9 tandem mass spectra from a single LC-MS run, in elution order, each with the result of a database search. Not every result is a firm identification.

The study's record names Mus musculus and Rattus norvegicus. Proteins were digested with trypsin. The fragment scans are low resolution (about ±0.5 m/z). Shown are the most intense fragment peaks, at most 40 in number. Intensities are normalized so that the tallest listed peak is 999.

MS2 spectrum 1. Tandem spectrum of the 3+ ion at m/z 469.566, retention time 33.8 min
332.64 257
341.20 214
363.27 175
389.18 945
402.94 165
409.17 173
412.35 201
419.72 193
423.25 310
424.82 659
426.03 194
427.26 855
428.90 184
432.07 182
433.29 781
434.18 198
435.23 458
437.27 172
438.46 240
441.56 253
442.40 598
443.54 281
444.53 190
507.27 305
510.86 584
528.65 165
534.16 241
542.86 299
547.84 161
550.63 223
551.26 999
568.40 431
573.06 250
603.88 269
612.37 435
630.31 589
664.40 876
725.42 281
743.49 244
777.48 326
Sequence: EAASN[Deamidated]GVLIQM[Oxidation]EK - very likely, 95%
Matched intensity: 40%
Fragment matches:
332.64 257 none
341.20 214 b(4)-H2O+
363.27 175 b(8)-H2O++
389.18 945 y(6)++
402.94 165 none
409.17 173 none
412.35 201 none
419.72 193 none
423.25 310 y(3)+
424.82 659 none
426.03 194 none
427.26 855 none
428.90 184 b(9)++
432.07 182 none
433.29 781 none
434.18 198 none
435.23 458 none
437.27 172 none
438.46 240 none
441.56 253 none
442.40 598 none
443.54 281 none
444.53 190 none
507.27 305 none
510.86 584 none
528.65 165 none
534.16 241 none
542.86 299 none
547.84 161 none
550.63 223 none
551.26 999 y(4)+
568.40 431 y(10)++
573.06 250 none
603.88 269 y(11)++
612.37 435 none
630.31 589 b(7)+
664.40 876 y(5)+
725.42 281 b(8)-H2O+
743.49 244 b(8)+
777.48 326 y(6)+

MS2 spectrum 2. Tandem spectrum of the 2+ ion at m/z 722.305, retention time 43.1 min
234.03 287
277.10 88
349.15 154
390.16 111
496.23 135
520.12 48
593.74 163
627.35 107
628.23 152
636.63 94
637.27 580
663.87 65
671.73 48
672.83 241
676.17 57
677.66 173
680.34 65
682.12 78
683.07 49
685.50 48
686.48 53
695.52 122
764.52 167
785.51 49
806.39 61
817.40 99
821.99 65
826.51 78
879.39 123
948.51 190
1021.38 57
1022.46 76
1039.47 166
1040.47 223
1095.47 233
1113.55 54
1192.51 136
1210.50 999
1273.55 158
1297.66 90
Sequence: VASFC[Carbamidomethyl]DHMFN[Deamidated]SK - near certain, 99%
Matched intensity: 73%
Fragment matches:
234.03 287 y(2)+
277.10 88 none
349.15 154 y(3)+
390.16 111 none
496.23 135 y(4)+
520.12 48 y(8)++
593.74 163 y(9)++
627.35 107 y(5)+
628.23 152 none
636.63 94 none
637.27 580 y(10)++
663.87 65 y(11)-H2O++
671.73 48 none
672.83 241 y(11)++
676.17 57 none
677.66 173 none
680.34 65 b(6)+
682.12 78 none
683.07 49 none
685.50 48 none
686.48 53 none
695.52 122 none
764.52 167 y(6)+
785.51 49 none
806.39 61 none
817.40 99 b(7)+
821.99 65 none
826.51 78 none
879.39 123 y(7)+
948.51 190 b(8)+
1021.38 57 y(8)-H2O+
1022.46 76 y(8)-NH3+
1039.47 166 y(8)+
1040.47 223 none
1095.47 233 b(9)+
1113.55 54 none
1192.51 136 b(10)-H2O+
1210.50 999 b(10)+
1273.55 158 y(10)+
1297.66 90 b(11)+

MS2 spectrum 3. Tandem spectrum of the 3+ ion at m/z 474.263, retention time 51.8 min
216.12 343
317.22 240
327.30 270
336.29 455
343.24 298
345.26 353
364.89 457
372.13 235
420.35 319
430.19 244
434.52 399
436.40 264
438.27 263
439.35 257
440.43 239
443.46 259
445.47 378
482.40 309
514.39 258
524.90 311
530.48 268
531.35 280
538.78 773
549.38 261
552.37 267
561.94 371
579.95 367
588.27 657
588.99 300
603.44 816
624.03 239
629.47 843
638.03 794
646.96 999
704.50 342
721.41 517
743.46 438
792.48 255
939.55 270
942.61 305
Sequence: unidentified

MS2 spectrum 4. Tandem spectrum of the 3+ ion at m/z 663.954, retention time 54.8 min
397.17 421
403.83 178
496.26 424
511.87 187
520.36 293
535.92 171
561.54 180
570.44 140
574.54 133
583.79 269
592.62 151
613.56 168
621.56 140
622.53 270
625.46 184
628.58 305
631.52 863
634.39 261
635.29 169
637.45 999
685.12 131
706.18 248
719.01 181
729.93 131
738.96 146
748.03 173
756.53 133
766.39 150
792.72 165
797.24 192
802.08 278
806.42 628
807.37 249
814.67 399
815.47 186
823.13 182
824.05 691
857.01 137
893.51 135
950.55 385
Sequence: NTQPIMDTDGSYFVYSK and an aluminium ion in place of three protons (+23.958 Da), position not fixed by the fragments - very likely, 90%
Fragment matches:
397.17 421 y(3)+
403.83 178 none
496.26 424 y(4)+
511.87 187 b(9)-H2O++
520.36 293 none
535.92 171 none
561.54 180 none
570.44 140 none
574.54 133 none
583.79 269 y(10)++ or b(11)-H2O++
592.62 151 b(11)++
613.56 168 none
621.56 140 none
622.53 270 none
625.46 184 none
628.58 305 none
631.52 863 none
634.39 261 none
635.29 169 none
637.45 999 none
685.12 131 none
706.18 248 none
719.01 181 y(12)++
729.93 131 none
738.96 146 b(13)-H2O++
748.03 173 b(13)++
756.53 133 none
766.39 150 none
792.72 165 none
797.24 192 b(14)++
802.08 278 none
806.42 628 y(6)+
807.37 249 y(6)+ M+1
814.67 399 none
815.47 186 none
823.13 182 none
824.05 691 y(14)++
857.01 137 none
893.51 135 y(7)+
950.55 385 y(8)+

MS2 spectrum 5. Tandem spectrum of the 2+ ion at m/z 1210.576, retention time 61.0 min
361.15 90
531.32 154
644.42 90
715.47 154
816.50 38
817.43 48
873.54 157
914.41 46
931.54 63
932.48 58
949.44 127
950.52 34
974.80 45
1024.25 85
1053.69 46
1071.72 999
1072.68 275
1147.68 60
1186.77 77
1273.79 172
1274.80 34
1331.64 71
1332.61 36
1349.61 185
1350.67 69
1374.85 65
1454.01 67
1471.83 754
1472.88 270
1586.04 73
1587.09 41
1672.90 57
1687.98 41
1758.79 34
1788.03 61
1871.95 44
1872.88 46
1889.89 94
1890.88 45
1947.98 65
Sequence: unknown

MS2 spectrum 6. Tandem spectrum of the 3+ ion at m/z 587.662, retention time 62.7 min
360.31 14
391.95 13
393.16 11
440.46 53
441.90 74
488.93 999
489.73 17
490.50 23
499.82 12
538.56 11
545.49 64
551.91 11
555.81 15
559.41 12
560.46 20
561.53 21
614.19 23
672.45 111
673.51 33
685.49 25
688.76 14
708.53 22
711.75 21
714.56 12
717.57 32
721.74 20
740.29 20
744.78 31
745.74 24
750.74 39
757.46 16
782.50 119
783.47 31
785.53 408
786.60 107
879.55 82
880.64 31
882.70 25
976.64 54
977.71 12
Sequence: APQVYILPPPAE[Dehydrated]QLSR - long shot, 25% / APQVYILPPPAEQLS[Dehydrated]R - long shot, 10% / anything else - likely, 65%
Too few site-determining ions to place the modification firmly.
Fragment matches, taking the likeliest candidate:
360.31 14 none
391.95 13 none
393.16 11 none
440.46 53 y(8)++
441.90 74 b(8)++
488.93 999 y(9)++
489.73 17 none
490.50 23 b(9)++
499.82 12 none
538.56 11 none
545.49 64 y(10)++
551.91 11 none
555.81 15 none
559.41 12 none
560.46 20 none
561.53 21 none
614.19 23 none
672.45 111 b(6)+
673.51 33 b(6)+ M+1
685.49 25 y(6)+
688.76 14 none
708.53 22 none
711.75 21 none
714.56 12 none
717.57 32 none
721.74 20 none
740.29 20 none
744.78 31 none
745.74 24 none
750.74 39 none
757.46 16 none
782.50 119 y(7)+
783.47 31 y(7)+ M+1
785.53 408 b(7)+
786.60 107 b(7)+ M+1
879.55 82 y(8)+
880.64 31 y(8)+ M+1
882.70 25 b(8)+
976.64 54 y(9)+
977.71 12 y(9)+ M+1

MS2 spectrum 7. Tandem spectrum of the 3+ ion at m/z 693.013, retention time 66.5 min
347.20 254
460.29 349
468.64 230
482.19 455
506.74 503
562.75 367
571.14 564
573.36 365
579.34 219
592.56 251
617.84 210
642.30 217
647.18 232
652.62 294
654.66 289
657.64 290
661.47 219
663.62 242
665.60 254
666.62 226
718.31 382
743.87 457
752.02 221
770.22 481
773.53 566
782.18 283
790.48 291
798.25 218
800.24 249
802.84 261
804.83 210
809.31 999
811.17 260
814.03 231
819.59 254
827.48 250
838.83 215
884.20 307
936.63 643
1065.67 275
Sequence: QE[Dehydrated]IEC[Carbamidomethyl]QNQEYSLLLSIK - toss-up, 45% / QEIE[Dehydrated]C[Carbamidomethyl]QNQEYSLLLSIK - toss-up, 45%
Too few site-determining ions to place the modification firmly.
From protein: Keratin, type I cytoskeletal 9 (KRT9, P35527)
Fragment matches, taking the likeliest candidate:
347.20 254 y(3)+
460.29 349 y(4)+
468.64 230 y(8)++
482.19 455 b(4)+
506.74 503 b(8)++
562.75 367 none
571.14 564 b(9)++
573.36 365 y(5)+
579.34 219 none
592.56 251 none
617.84 210 none
642.30 217 b(5)+
647.18 232 none
652.62 294 b(10)++
654.66 289 y(11)++
657.64 290 none
661.47 219 none
663.62 242 none
665.60 254 none
666.62 226 none
718.31 382 y(12)++
743.87 457 b(12)-H2O++
752.02 221 none
770.22 481 b(6)+
773.53 566 y(7)+
782.18 283 none
790.48 291 none
798.25 218 y(13)++
800.24 249 none
802.84 261 none
804.83 210 none
809.31 999 b(13)++
811.17 260 none
814.03 231 none
819.59 254 none
827.48 250 none
838.83 215 none
884.20 307 b(7)+
936.63 643 y(8)+
1065.67 275 y(9)+

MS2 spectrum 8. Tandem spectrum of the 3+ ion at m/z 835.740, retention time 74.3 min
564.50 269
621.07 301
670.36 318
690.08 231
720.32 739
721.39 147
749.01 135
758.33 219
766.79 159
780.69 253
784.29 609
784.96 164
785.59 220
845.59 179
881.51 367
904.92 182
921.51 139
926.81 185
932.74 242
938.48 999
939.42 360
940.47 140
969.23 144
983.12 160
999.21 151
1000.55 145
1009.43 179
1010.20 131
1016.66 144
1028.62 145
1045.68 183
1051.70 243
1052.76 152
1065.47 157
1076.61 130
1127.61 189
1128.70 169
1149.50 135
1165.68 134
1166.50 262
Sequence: TM[Oxidation]IIYFDQVLVN[Deamidated]IGNNFDSER - likely, 65% / TM[Oxidation]IIYFDQVLVNIGNNFDSER isolated at M+1 - long shot, 10% / TM[Oxidation]IIYFDQVLVNIGN[Deamidated]NFDSER - long shot, 5% / TM[Oxidation]IIYFDQVLVNIGNN[Deamidated]FDSER - long shot, 5% / anything else - long shot, 15%
Fragment matches, taking the likeliest candidate:
564.50 269 none
621.07 301 b(10)++
670.36 318 b(11)++
690.08 231 y(12)++
720.32 739 none
721.39 147 none
749.01 135 none
758.33 219 none
766.79 159 none
780.69 253 none
784.29 609 b(13)++
784.96 164 none
785.59 220 b(6)+
845.59 179 none
881.51 367 y(7)+
904.92 182 none
921.51 139 y(8)-NH3+
926.81 185 none
932.74 242 none
938.48 999 y(8)+
939.42 360 y(8)+ M+1
940.47 140 none
969.23 144 none
983.12 160 none
999.21 151 none
1000.55 145 b(17)++ or a(8)+
1009.43 179 none
1010.20 131 none
1016.66 144 none
1028.62 145 b(8)+
1045.68 183 none
1051.70 243 y(9)+
1052.76 152 y(9)+ M+1
1065.47 157 none
1076.61 130 none
1127.61 189 b(9)+
1128.70 169 b(9)+ M+1
1149.50 135 none
1165.68 134 none
1166.50 262 y(10)+

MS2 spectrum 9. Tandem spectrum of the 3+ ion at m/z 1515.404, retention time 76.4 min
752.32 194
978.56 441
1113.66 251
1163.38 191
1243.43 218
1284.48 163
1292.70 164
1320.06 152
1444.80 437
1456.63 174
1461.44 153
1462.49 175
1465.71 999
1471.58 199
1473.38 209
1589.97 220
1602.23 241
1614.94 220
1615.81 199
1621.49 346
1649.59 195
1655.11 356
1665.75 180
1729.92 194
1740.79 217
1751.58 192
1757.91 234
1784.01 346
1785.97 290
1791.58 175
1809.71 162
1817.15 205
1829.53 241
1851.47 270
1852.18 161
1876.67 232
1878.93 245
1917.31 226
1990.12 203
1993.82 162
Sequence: LDNLQQEIDFLTALYQAELSQMQ[Deamidated]TQISETNVILSM[Oxidation]DNNR - long shot, 20% / LDNLQQEIDFLTALYQAELSQMQTQISETNVILSM[Oxidation]DNNR isolated at M+1 - long shot, 20% / LDNLQQEIDFLTALYQAELSQMQTQ[Deamidated]ISETNVILSM[Oxidation]DNNR - long shot, 20% / LDNLQQEIDFLTALYQAELSQ[Deamidated]MQTQISETNVILSM[Oxidation]DNNR - long shot, 15% / anything else - long shot, 25%
Fragment matches, taking the likeliest candidate:
752.32 194 y(6)+
978.56 441 y(8)+
1113.66 251 none
1163.38 191 none
1243.43 218 none
1284.48 163 y(22)++
1292.70 164 y(11)+
1320.06 152 y(23)++
1444.80 437 none
1456.63 174 none
1461.44 153 none
1462.49 175 b(25)++
1465.71 999 y(25)++
1471.58 199 none
1473.38 209 none
1589.97 220 none
1602.23 241 none
1614.94 220 b(14)+
1615.81 199 b(14)+ M+1
1621.49 346 y(14)+
1649.59 195 none
1655.11 356 none
1665.75 180 none
1729.92 194 none
1740.79 217 none
1751.58 192 none
1757.91 234 none
1784.01 346 b(31)++
1785.97 290 none
1791.58 175 none
1809.71 162 none
1817.15 205 none
1829.53 241 none
1851.47 270 none
1852.18 161 none
1876.67 232 none
1878.93 245 none
1917.31 226 y(33)++
1990.12 203 none
1993.82 162 none